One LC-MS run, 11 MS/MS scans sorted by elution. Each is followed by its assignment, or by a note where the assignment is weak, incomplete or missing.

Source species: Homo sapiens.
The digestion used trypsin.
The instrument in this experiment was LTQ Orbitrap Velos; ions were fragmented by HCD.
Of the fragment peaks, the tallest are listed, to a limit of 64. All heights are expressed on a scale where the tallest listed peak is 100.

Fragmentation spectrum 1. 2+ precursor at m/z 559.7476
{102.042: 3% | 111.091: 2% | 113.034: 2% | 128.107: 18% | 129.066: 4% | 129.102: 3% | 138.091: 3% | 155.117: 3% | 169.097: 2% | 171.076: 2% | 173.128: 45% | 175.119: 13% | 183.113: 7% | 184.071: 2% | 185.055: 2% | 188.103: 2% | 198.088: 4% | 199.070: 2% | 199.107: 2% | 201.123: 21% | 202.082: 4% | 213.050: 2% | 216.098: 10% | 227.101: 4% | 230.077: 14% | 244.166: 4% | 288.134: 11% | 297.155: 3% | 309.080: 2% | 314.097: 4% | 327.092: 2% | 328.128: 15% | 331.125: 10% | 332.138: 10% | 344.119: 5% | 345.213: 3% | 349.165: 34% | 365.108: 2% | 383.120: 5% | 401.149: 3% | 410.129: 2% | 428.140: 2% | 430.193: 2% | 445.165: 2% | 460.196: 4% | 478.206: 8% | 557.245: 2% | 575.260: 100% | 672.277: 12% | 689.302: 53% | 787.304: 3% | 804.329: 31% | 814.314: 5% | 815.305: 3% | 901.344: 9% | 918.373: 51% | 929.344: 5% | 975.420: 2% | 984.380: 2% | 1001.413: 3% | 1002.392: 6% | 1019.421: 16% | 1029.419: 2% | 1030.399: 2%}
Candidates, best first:
  VTNDNPEC[+71.0371]R | fairly confident, 90%
PTMs: propionamide on C8 | Error: -1.4 ppm | Measured neutral mass: 1117.481 Da
Peak annotations: 173.128 [a2+], 175.119 [y1+], 183.113 [b2-H2O+], 188.103 [TN-CO internal], 198.088 [TN-H2O internal], 199.107 [PE-CO internal], 201.123 [b2+], 202.082 [ND-CO internal], 216.098 [TN internal], 227.101 [PE internal], 230.077 [ND internal], 288.134 [y4++], 297.155 [b3-H2O+], 331.125 [TND internal], 332.138 [y2-NH3+], 344.119 [NDN internal], 349.165 [y2+], 401.149 [PEC[+71.0371] internal], 430.193 [b4+], 445.165 [TNDN internal], 460.196 [y3-H2O+], 478.206 [y3+], 557.245 [y4-H2O+], 575.260 [y4+], 672.277 [y5-NH3+], 689.302 [y5+], 787.304 [y6-NH3+], 804.329 [y6+], 901.344 [y7-NH3+], 918.373 [y7+], 1001.413 [y8-H2O+], 1002.392 [y8-NH3+], 1019.421 [y8+]

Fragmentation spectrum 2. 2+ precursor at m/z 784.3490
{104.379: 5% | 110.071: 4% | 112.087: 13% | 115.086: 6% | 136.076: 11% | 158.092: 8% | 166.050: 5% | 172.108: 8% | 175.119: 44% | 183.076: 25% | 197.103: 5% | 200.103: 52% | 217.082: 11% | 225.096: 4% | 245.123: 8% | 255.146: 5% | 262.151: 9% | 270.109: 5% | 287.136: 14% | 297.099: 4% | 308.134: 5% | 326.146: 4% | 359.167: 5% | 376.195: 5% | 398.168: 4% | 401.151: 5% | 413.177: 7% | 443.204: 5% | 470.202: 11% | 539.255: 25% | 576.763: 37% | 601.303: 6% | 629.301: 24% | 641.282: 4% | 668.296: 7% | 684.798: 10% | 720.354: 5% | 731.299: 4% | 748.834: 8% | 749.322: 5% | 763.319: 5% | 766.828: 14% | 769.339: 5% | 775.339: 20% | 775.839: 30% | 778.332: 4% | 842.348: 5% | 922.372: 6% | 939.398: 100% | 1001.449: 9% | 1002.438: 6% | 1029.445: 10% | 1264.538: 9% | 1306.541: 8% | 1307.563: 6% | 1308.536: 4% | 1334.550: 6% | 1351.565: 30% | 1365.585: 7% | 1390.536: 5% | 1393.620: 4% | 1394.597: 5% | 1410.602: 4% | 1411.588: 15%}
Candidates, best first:
  AQSEGRPC[+71.0371]EYNSR | fairly confident, 90%
PTMs: propionamide on C8 | Error: -0.7 ppm | Measured neutral mass: 1566.683 Da
Peak annotations: 112.087 [imm(R-NH3)], 136.076 [imm(Y)], 158.092 [y1-NH3+], 172.108 [a2+], 175.119 [y1+], 183.076 [b2-NH3+], 200.103 [b2+], 217.082 [SE internal], 245.123 [y2-NH3+], 262.151 [y2+], 270.109 [b3-NH3+], 287.136 [b3+], 359.167 [y3-NH3+], 376.195 [y3+], 398.168 [b4-H2O+], 401.151 [PC[+71.0371]E internal], 470.202 [y7++], 539.255 [y4+], 576.763 [y9++], 601.303 [a6+], 629.301 [b6+], 641.282 [y10++], 668.296 [y5+], 684.798 [y11++], 748.834 [y12++], 775.339 [prec-H2O++], 775.839 [prec-NH3++], 842.348 [y6+], 922.372 [y7-NH3+], 939.398 [y7+], 1001.449 [a9+], 1029.445 [b9+], 1264.538 [y10-NH3+], 1306.541 [b11+], 1351.565 [y11-NH3+]

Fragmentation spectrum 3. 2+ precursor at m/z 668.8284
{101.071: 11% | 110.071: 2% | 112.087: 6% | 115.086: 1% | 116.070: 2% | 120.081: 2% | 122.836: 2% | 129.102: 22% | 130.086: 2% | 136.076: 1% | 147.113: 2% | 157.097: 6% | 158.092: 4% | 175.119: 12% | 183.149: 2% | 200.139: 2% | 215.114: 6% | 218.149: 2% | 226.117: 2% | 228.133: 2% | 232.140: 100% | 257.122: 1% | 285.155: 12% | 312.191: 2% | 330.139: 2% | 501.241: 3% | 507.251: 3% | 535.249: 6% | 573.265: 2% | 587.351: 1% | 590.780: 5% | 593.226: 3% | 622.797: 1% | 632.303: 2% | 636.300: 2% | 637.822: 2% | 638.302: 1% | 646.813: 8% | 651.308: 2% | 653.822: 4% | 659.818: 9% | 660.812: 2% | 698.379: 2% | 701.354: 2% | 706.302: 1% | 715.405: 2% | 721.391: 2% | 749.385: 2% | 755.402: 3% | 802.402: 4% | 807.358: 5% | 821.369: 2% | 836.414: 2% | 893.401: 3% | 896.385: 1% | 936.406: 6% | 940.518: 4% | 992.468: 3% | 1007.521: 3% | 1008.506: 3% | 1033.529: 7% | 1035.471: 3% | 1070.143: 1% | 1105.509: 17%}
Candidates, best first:
  GVQVETISPGDGR with a sodium ion in place of a proton (+21.982 Da); the site is not settled | fairly confident, 90%
Measured neutral mass: 1335.642 Da
Peak annotations: 101.071 [imm(Q)], 112.087 [imm(R-NH3)], 129.102 [a2+], 157.097 [b2+], 158.092 [y1-NH3+], 175.119 [y1+], 200.139 [VQ-CO internal], 215.114 [y2-NH3+], 228.133 [VQ internal], 232.140 [y2+], 285.155 [b3+], 330.139 [y3-NH3+], 501.241 [y5+], 507.251 [a5+], 535.249 [b5+], 590.780 [y11++], 636.300 [b6+], 659.818 [prec-H2O++], 701.354 [y7+], 749.385 [b7+], 802.402 [y8+], 836.414 [b8+], 936.406 [y9-NH3+], 1035.471 [y10-NH3+], 1105.509 [b11+]

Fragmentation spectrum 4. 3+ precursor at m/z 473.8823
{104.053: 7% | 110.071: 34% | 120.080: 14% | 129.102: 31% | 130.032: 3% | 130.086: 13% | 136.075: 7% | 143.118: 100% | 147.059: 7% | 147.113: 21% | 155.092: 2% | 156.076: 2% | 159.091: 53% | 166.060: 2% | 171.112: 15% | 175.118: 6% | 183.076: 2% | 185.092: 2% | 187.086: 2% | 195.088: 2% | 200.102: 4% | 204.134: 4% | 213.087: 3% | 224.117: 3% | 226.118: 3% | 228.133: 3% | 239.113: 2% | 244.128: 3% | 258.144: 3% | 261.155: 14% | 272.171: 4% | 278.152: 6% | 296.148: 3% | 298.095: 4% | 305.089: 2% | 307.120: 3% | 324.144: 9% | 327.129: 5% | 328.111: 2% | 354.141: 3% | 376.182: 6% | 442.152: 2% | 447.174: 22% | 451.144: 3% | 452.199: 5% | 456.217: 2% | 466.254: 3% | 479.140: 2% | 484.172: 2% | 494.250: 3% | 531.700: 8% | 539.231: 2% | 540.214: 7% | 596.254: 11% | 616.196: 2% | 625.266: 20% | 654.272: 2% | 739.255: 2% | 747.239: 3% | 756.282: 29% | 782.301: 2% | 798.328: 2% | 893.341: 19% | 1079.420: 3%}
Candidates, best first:
  AVGIWHC[+57.0215]GSC[+71.0371]MK | fairly confident, 90%
PTMs: carbamidomethylation on C7 and propionamide on C10 | Error: -0.5 ppm | Measured neutral mass: 1418.625 Da
Peak annotations: 104.053 [imm(M)], 110.071 [imm(H)], 129.102 [y1-H2O+], 130.086 [y1-NH3+], 143.118 [a2+], 147.113 [y1+], 159.091 [imm(W)], 171.112 [b2+], 228.133 [b3+], 278.152 [y2+], 296.148 [WH-CO internal], 298.095 [HC[+57.0215] internal], 305.089 [C[+57.0215]GS internal], 324.144 [WH internal], 442.152 [HC[+57.0215]GS internal], 447.174 [y7++], 452.199 [y3+], 479.140 [C[+57.0215]GSC[+71.0371] internal], 484.172 [WHC[+57.0215] internal], 494.250 [GIWH internal], 531.700 [y8-NH3++], 539.231 [y4+], 540.214 [y8++], 596.254 [y5+], 625.266 [y10++], 739.255 [y6-NH3+], 756.282 [y6+], 893.341 [y7+], 1079.420 [y8+]

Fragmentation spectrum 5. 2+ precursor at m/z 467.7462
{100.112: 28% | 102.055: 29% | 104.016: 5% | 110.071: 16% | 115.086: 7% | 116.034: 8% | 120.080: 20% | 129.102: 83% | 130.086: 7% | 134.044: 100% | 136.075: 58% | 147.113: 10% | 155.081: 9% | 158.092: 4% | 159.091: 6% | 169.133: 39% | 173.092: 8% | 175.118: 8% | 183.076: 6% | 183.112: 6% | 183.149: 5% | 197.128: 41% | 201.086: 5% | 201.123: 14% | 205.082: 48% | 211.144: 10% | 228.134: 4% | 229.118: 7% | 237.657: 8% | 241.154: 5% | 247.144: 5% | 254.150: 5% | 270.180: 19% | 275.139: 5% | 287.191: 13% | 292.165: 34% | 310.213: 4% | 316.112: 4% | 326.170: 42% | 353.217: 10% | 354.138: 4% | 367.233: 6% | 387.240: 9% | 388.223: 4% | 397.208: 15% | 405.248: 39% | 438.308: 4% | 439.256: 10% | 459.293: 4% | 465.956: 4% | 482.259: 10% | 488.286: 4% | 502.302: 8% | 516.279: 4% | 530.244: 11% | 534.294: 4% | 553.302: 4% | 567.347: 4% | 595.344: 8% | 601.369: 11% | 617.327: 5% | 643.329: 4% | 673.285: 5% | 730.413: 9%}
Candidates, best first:
  YKIPVEAD | confident, 99%
PTMs: none | Error: -3.1 ppm | Measured neutral mass: 933.478 Da | Termini: one end was not made by the enzyme
Peak annotations: 102.055 [imm(E)], 116.034 [y1-H2O+], 134.044 [y1+], 136.075 [imm(Y)], 205.082 [y2+], 275.139 [b2-NH3+], 292.165 [b2+], 310.213 [IPV internal], 316.112 [y3-H2O+], 326.170 [PVE internal], 387.240 [b3-H2O+], 388.223 [b3-NH3+], 397.208 [PVEA internal], 405.248 [b3+], 438.308 [KIPV internal], 439.256 [IPVE internal], 502.302 [b4+], 530.244 [y5+], 601.369 [b5+], 643.329 [y6+], 730.413 [b6+]

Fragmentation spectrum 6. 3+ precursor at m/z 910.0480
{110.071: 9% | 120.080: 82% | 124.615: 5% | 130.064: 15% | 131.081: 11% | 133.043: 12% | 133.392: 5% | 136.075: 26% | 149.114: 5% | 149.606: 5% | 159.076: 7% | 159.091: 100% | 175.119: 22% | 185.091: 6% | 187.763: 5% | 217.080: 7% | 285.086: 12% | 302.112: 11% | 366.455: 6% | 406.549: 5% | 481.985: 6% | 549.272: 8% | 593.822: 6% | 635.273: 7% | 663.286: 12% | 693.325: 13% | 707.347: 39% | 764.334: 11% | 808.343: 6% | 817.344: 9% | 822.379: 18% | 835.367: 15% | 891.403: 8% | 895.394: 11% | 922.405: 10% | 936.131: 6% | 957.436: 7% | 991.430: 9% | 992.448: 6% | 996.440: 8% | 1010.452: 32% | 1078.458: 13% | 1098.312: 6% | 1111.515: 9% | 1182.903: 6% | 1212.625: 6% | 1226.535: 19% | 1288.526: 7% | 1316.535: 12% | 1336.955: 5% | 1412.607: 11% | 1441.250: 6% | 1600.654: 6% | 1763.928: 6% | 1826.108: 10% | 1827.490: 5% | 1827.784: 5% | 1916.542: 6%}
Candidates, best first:
  SAYGFHTASSC[+57.0215]FWDTTSDGTC[+71.0371]TVR | leaning, 70%
Measured neutral mass: 2727.122 Da
Peak annotations: 110.071 [imm(H)], 120.080 [imm(F)], 131.081 [a2+], 133.043 [imm(C(cam))], 136.075 [imm(Y)], 159.076 [b2+], 159.091 [imm(W)], 175.119 [y1+], 217.080 [DT internal], 302.112 [WD internal], 549.272 [y4+], 663.286 [b6+], 707.347 [y6+], 764.334 [b7+], 822.379 [y7+], 835.367 [b8+], 891.403 [y8-H2O+], 922.405 [b9+], 991.430 [b10-H2O+], 992.448 [y9-H2O+], 1010.452 [y9+], 1111.515 [y10+], 1226.535 [y11+], 1316.535 [b12+], 1412.607 [y12+]

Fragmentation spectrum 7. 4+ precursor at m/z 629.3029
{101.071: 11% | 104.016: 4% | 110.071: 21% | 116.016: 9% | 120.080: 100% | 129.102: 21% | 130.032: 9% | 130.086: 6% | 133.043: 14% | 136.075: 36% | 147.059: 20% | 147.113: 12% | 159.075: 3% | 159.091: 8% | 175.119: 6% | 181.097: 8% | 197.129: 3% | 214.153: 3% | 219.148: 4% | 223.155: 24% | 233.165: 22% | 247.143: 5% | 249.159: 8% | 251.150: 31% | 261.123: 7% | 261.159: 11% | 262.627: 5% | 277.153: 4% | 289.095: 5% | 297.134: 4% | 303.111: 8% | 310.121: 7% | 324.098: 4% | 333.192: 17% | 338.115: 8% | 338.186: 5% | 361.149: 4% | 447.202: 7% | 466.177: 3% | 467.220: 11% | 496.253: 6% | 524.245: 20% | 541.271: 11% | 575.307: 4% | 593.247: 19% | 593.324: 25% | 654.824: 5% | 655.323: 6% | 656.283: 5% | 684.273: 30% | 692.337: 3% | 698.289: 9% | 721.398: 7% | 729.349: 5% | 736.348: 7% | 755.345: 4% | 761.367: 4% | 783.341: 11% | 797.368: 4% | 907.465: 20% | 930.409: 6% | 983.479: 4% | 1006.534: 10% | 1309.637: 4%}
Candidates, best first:
  HISEGC[+57.0215]VFIYC[+71.0371]QVGEKPYWK | leaning, 75%
Measured neutral mass: 2513.182 Da
Peak annotations: 101.071 [imm(Q)], 110.071 [imm(H)], 120.080 [imm(F)], 129.102 [y1-H2O+], 130.086 [y1-NH3+], 133.043 [imm(C(cam))], 136.075 [imm(Y)], 147.113 [y1+], 159.091 [imm(W)], 219.148 [VF-CO internal], 223.155 [a2+], 233.165 [FI-CO internal], 247.143 [VF internal], 249.159 [IY-CO internal], 251.150 [b2+], 261.123 [PY internal], 261.159 [FI internal], 262.627 [b5++], 277.153 [IY internal], 303.111 [C[+71.0371]Q internal], 310.121 [YC[+71.0371]-CO internal], 333.192 [y2+], 338.115 [YC[+71.0371] internal], 338.186 [b3+], 447.202 [PYW internal], 466.177 [YC[+71.0371]Q internal], 467.220 [b4+], 496.253 [y3+], 524.245 [b5+], 654.824 [y10++], 655.323 [y10++ M+1], 656.283 [a6+], 684.273 [b6+], 721.398 [y5+], 736.348 [y11++], 755.345 [y18+++], 783.341 [b7+], 907.465 [y7+], 930.409 [b8+], 1006.534 [y8+]

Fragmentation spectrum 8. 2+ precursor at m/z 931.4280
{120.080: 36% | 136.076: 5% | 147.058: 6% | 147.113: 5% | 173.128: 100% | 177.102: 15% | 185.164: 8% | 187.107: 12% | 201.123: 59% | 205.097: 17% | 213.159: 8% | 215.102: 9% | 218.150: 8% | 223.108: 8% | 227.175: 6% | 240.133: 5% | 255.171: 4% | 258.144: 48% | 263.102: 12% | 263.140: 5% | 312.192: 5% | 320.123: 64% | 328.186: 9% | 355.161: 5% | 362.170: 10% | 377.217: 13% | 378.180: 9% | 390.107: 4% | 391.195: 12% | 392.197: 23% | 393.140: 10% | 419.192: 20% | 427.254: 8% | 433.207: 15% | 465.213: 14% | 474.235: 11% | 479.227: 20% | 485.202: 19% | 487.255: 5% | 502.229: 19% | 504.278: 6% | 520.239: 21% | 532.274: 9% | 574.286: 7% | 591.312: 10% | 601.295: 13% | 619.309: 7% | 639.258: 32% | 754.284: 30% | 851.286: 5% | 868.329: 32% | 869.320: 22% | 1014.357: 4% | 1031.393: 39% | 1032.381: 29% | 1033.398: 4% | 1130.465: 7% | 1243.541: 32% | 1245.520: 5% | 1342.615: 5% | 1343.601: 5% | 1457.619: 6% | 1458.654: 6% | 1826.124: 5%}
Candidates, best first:
  SLGFDVIVYNDC[+57.0215]SC[+71.0371]AK | fairly confident, 90%
PTMs: carbamidomethylation on C12 and propionamide on C14 | Error: +1.5 ppm | Measured neutral mass: 1860.841 Da
Peak annotations: 120.080 [imm(F)], 136.076 [imm(Y)], 147.113 [y1+], 173.128 [a2+], 177.102 [GF-CO internal], 185.164 [VI-CO internal], 187.107 [DV-CO internal], 201.123 [b2+], 205.097 [GF internal], 213.159 [VI internal], 215.102 [DV internal], 218.150 [y2+], 240.133 [b3-H2O+], 258.144 [b3+], 263.102 [FD internal], 263.140 [VY internal], 320.123 [GFD internal], 328.186 [DVI internal], 362.170 [FDV internal], 390.107 [NDC[+57.0215] internal], 392.197 [y3+], 393.140 [YND internal], 419.192 [GFDV internal], 427.254 [DVIV internal], 433.207 [LGFD internal], 479.227 [y4+], 502.229 [b5-H2O+], 520.239 [b5+], 591.312 [a6+], 601.295 [b6-H2O+], 619.309 [b6+], 639.258 [y5+], 754.284 [y6+], 868.329 [y7+], 1014.357 [y8-NH3+], 1031.393 [y8+], 1130.465 [y9+], 1243.541 [y10+], 1342.615 [y11+]

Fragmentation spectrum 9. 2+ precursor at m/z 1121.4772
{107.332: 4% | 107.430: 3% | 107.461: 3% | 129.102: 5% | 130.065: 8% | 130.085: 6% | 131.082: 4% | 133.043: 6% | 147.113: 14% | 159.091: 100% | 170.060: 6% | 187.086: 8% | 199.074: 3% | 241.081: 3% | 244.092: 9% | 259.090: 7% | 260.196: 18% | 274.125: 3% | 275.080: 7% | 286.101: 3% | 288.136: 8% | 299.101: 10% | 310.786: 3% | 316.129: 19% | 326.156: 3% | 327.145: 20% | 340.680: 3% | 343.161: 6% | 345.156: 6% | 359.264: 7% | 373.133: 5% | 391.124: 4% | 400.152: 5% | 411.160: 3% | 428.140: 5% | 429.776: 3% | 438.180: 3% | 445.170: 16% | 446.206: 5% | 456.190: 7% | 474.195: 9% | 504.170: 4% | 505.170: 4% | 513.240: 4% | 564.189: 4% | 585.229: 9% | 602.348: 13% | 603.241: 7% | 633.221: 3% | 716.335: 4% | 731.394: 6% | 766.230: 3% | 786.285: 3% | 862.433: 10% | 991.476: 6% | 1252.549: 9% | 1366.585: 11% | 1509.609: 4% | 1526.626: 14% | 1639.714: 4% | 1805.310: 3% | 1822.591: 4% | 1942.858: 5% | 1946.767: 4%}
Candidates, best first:
  GTWEELC[+57.0215]NSC[+71.0371]EMENEVLK | leaning, 75%
Measured neutral mass: 2240.940 Da
Peak annotations: 129.102 [y1-H2O+], 130.085 [y1-NH3+], 131.082 [a2+], 133.043 [imm(C(cam))], 147.113 [y1+], 159.091 [imm(W)], 241.081 [EE-H2O internal], 244.092 [EN internal], 259.090 [EE internal], 260.196 [y2+], 275.080 [C[+57.0215]N internal], 288.136 [TW internal], 316.129 [WE internal], 327.145 [b3-H2O+], 343.161 [NEV internal], 345.156 [b3+], 359.264 [y3+], 373.133 [ENE internal], 445.170 [WEE internal], 446.206 [a4+], 456.190 [b4-H2O+], 474.195 [b4+], 505.170 [NSC[+71.0371]E internal], 585.229 [b5-H2O+], 602.348 [y5+], 603.241 [b5+], 716.335 [b6+], 731.394 [y6+], 862.433 [y7+], 991.476 [y8+], 1252.549 [y10+], 1366.585 [y11+], 1509.609 [y12-NH3+], 1526.626 [y12+], 1639.714 [y13+]

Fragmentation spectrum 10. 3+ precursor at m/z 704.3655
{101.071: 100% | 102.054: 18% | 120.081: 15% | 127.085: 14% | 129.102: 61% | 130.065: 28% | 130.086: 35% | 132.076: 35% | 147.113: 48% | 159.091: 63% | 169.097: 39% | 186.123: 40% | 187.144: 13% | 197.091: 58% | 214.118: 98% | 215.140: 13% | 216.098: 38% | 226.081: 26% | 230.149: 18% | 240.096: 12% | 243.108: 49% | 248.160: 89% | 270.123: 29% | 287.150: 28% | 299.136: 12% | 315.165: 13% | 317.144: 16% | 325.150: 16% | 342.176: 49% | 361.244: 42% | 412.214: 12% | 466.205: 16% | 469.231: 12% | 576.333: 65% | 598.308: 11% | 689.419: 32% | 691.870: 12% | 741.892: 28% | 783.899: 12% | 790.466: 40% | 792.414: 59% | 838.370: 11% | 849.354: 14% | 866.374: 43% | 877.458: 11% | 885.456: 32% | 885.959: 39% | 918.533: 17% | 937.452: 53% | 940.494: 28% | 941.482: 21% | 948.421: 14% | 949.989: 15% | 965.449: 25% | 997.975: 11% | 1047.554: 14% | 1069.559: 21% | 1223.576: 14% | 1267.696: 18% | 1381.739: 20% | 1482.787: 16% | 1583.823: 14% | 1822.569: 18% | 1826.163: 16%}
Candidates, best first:
  VNQWTTNVVEQTLSQLTK, carrying a sodium ion in place of a proton (+21.982 Da) at an undetermined site | fairly confident, 90%
Measured neutral mass: 2110.075 Da
Peak annotations: 101.071 [imm(Q)], 129.102 [y1-H2O+], 130.086 [y1-NH3+], 147.113 [y1+], 159.091 [imm(W)], 186.123 [a2+], 187.144 [TL-CO internal], 197.091 [b2-NH3+], 214.118 [b2+], 215.140 [TL internal], 216.098 [TN internal], 230.149 [y2-H2O+], 243.108 [NQ internal], 248.160 [y2+], 299.136 [TTN-H2O internal], 315.165 [TNV internal], 317.144 [TTN internal], 325.150 [b3-NH3+], 342.176 [b3+], 361.244 [y3+], 576.333 [y5+], 689.419 [y6+], 741.892 [y13++], 783.899 [y14-NH3++], 790.466 [y7+], 792.414 [y14++], 885.456 [y15++], 885.959 [y15++ M+1], 918.533 [y8+], 1069.559 [y9+], 1267.696 [y11+], 1381.739 [y12+], 1482.787 [y13+], 1583.823 [y14+]

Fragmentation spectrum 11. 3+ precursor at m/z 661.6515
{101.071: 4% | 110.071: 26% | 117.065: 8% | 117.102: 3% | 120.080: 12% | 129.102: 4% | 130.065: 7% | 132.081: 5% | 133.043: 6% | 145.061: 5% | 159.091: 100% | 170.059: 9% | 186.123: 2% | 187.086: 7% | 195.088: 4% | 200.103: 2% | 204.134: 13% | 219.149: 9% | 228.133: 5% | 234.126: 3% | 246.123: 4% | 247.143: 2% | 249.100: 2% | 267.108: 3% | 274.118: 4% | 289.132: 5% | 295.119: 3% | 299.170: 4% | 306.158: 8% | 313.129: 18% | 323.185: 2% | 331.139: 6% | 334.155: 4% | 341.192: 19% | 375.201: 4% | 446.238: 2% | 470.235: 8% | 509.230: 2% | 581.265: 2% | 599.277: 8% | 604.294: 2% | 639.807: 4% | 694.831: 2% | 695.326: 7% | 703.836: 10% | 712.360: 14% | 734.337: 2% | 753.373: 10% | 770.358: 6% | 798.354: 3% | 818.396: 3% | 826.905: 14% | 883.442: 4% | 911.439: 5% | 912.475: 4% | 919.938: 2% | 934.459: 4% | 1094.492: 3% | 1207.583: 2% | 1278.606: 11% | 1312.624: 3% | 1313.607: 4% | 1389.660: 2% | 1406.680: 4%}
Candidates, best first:
  GSWFVQALC[+57.0215]SILEEHGK plus a sodium ion in place of a proton (+21.982 Da), site not determined | fairly confident, 90%
Measured neutral mass: 1981.933 Da
Peak annotations: 101.071 [imm(Q)], 110.071 [imm(H)], 117.065 [a2+], 120.080 [imm(F)], 129.102 [y1-H2O+], 133.043 [imm(C(cam))], 145.061 [b2+], 159.091 [imm(W)], 186.123 [y2-H2O+], 195.088 [HG internal], 200.103 [QA internal], 204.134 [y2+], 219.149 [FV-CO internal], 228.133 [VQ internal], 246.123 [SW-CO internal], 247.143 [FV internal], 249.100 [EH-H2O internal], 267.108 [EH internal], 274.118 [SW internal], 299.170 [VQA internal], 306.158 [WF-CO internal], 313.129 [b3-H2O+], 331.139 [b3+], 334.155 [WF internal], 341.192 [y3+], 375.201 [FVQ internal], 446.238 [FVQA internal], 470.235 [y4+], 604.294 [y10++], 639.807 [y11++], 694.831 [y12-H2O++], 695.326 [y12-NH3++], 703.836 [y12++], 734.337 [y6+], 753.373 [y13++], 818.396 [y14-NH3++], 826.905 [y14++], 911.439 [y15-NH3++], 919.938 [y15++], 934.459 [y8+], 1094.492 [y9+], 1207.583 [y10+], 1278.606 [y11+], 1389.660 [y12-NH3+], 1406.680 [y12+]